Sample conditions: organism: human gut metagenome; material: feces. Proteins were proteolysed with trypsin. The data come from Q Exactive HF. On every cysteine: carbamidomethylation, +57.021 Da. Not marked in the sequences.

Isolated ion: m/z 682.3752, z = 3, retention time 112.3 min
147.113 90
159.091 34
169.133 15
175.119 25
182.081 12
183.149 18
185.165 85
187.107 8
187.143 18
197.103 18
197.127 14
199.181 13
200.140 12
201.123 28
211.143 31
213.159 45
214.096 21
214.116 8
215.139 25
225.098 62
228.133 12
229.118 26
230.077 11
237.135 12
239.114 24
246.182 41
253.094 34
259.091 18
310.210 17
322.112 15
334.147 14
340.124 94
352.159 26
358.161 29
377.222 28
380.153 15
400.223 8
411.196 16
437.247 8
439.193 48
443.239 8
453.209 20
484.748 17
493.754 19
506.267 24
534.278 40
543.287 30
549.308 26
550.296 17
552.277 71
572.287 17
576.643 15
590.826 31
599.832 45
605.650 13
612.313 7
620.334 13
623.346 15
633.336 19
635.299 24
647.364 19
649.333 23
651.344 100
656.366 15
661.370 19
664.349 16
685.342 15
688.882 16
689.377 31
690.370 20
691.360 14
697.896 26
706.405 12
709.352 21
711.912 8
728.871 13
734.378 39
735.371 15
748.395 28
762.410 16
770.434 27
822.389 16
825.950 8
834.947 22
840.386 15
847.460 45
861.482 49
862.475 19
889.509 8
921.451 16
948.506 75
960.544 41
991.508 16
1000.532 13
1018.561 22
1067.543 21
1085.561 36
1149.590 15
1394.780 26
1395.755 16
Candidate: VLSHDVPLVHTIVEEMVK, 99%
Mods: none
Monoisotopic mass: 2044.1027 Da
Mass error: +0.5 ppm
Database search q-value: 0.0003
Residues whose order the peaks leave open: V1-L2, S3-H4
Explained peaks:
y(1) 147.113
internal VP-CO 169.133
internal PL-CO 183.149
a(2) 185.165
internal TI-CO 187.143
internal SH-CO 197.103
internal VP 197.127
internal LS 201.123
internal PL 211.143
b(2) 213.159
internal TI 215.139
internal SH 225.098
internal VE 229.118
internal VH 237.135
internal HT 239.114
y(2) 246.182
internal HD 253.094
internal EE 259.091
internal VPL 310.210
internal SHD-H2O 322.112
internal SHD 340.124
internal HDV 352.159
internal VEE 358.161
y(3) 377.222
b(4) 437.247
internal SHDV 439.193
internal LSHD 453.209
y(4) 506.267
y(9)-H2O++ 534.278
y(9)++ 543.287
b(10)++ 549.308
b(5) 552.277
b(11)-H2O++ 590.826
b(11)++ 599.832
a(6) 623.346
b(6)-H2O 633.336
y(5) 635.299
b(12)-H2O++ 647.364
b(6) 651.344
b(12)++ 656.366
y(12)-H2O++ 688.882
y(12)-NH3++ 689.377
y(12)++ 697.896
y(6) 734.378
b(7) 748.395
b(14)++ 770.434
b(15)-H2O++ 825.950
b(15)++ 834.947
y(7) 847.460
b(8) 861.482
y(8) 948.506
b(9) 960.544
y(9)-H2O 1067.543
y(9) 1085.561
y(12) 1394.780